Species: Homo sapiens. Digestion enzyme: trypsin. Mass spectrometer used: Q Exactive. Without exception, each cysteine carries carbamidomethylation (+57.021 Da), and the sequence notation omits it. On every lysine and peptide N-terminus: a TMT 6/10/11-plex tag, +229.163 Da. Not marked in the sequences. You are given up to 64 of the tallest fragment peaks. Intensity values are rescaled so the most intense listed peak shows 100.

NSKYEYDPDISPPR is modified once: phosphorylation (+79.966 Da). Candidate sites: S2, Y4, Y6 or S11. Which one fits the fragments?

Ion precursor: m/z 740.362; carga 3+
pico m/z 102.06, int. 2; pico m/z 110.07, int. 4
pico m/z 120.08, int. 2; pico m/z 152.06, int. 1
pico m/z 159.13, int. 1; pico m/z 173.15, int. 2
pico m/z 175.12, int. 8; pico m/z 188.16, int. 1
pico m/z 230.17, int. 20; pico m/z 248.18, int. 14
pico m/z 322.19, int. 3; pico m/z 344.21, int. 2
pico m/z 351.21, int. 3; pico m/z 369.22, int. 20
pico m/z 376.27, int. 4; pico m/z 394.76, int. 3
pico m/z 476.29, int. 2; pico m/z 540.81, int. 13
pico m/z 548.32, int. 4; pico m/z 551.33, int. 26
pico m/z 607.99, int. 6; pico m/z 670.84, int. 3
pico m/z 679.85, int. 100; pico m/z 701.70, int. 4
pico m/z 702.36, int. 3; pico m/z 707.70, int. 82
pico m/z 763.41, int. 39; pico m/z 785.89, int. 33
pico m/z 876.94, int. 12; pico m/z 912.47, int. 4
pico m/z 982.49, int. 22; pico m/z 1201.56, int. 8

With the modification on S11 there is a fit to b(7)++ at 679.85 and b(9)++ at 785.89; with it on Y6 there is not. Ion(s) b(5)++ at 540.81, b(7)++ at 679.85 and b(9)++ at 785.89: match for S11, no match for Y4. The site that agrees with b(5)++ at 540.81, b(7)++ at 679.85 and b(9)++ at 785.89 is S11 and not S2. The modification sits at S11, so the peptide is NSKYEYDPDIS(+79.97)PPR.

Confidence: almost certain
Fragment matches: b(7)++ 679.85; prec-H3PO4+++ 707.70; y(7)-H3PO4+ 763.41; b(9)++ 785.89; y(5)-H3PO4+ 551.33; intact tag 230.17; y(3)+ 369.22; b(5)++ 540.81; b(11)-H3PO4++ 876.94; y(1)+ 175.12; b(7)-H2O++ 670.84; b(3)++ 394.76; y(3)-H2O+ 351.21; b(4)++ 476.29; b(1)+ 344.21; immonium E 102.06